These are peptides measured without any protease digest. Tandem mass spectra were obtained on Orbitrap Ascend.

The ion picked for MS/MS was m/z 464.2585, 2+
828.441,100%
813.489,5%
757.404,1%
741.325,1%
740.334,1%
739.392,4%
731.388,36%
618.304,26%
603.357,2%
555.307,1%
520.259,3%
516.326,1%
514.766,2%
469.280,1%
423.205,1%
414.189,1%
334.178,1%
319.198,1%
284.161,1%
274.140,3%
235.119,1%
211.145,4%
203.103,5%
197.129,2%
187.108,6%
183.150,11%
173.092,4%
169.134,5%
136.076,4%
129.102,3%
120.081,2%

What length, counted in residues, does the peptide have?
9 amino acid residues.

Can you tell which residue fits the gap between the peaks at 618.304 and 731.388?
The difference is 113.084, which corresponds to leucine or isoleucine (L/I), residue mass 113.084.

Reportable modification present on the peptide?
No, none.

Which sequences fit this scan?
VPLGRMPSA
Chance of being right: 99%

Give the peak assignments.
* 169.134 = a2+
* 183.150 = int PL-CO
* 197.129 = b2+
* 211.145 = int PL
* 274.140 = y3+
* 555.307 = int PLGRM
* 618.304 = y6+
* 731.388 = y7+
* 828.441 = y8+